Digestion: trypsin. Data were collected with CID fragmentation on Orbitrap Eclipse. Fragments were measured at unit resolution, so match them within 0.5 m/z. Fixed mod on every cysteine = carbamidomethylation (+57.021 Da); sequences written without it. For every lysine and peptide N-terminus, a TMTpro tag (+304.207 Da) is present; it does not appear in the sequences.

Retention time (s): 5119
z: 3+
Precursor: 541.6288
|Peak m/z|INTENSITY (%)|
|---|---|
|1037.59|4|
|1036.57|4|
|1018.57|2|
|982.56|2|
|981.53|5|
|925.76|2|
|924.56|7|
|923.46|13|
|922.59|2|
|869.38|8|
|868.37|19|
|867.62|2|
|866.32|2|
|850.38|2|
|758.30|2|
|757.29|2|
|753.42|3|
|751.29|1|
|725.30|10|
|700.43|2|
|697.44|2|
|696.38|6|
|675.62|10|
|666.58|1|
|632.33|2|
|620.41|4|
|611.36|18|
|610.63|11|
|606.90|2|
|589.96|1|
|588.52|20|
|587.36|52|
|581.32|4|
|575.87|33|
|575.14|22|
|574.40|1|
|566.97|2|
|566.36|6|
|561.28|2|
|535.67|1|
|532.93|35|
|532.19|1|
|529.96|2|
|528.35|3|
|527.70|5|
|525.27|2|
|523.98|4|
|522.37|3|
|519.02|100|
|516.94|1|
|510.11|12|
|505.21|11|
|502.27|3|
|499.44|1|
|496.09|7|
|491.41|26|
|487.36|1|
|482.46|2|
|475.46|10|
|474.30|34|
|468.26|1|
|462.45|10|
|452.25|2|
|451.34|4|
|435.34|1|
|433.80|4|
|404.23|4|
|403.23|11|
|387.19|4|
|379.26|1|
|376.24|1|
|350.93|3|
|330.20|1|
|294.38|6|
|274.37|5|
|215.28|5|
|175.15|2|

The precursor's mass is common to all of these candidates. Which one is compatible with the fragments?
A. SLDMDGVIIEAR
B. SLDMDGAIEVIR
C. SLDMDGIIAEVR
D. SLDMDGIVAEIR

Choice C, SLDMDGIIAEVR. Looking at matched b and y ions, we get 11 for A, 12 for B, 17 for C and 14 for D.

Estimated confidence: high, 99%
Ion assignments:
y3 403.23
y4 474.30
y5 587.36
y5++ 294.38
y6 700.43
y6++ 350.93
y9++ 502.27
b2 505.21
b3 620.41
b6 923.46
b6++ 462.45
b7 1036.57
b7++ 519.02
b8++ 575.14
b9++ 610.63
b10++ 675.62
b11++ 725.30
b7-H2O 1018.57
b8-H2O++ 566.36
y3 M+1 404.23
y4 M+1 475.46
y5 M+1 588.52
b6 M+1 924.56